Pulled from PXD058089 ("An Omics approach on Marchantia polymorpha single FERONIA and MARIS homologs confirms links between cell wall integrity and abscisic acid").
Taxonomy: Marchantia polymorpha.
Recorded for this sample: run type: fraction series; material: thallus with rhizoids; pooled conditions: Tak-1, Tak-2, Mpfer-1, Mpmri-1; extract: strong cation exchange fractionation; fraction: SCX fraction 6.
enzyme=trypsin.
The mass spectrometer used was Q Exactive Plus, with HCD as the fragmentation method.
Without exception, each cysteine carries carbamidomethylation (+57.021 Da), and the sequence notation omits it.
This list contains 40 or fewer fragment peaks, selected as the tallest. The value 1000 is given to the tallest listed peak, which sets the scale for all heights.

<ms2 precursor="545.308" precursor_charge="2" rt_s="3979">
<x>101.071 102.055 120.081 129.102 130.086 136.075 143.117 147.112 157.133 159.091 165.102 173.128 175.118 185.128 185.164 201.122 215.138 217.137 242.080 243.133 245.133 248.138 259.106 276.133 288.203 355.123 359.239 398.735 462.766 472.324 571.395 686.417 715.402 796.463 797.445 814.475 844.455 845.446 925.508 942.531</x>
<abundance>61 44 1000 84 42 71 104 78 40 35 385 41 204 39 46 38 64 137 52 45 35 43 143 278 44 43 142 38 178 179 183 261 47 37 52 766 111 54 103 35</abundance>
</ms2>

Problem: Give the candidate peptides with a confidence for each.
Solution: {"FQQDVIALR": "near certain, 99%"}

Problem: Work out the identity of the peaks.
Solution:
mz,ion
101.07,immonium Q
120.08,immonium F
157.13,internal IA-CO
175.12,y1+
185.13,internal IA
248.14,a2+
259.11,b2-NH3+
276.13,b2+
288.20,y2+
359.24,y3+
398.74,y7-H2O++
462.77,y8-H2O++
472.32,y4+
571.40,y5+
686.42,y6+
796.46,y7-H2O+
797.45,y7-NH3+
814.48,y7+
925.51,y8-NH3+
942.53,y8+

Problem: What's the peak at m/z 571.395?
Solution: m/z 571.395 is due to y5+, that is, the last 5 residues (VIALR), charge 1+.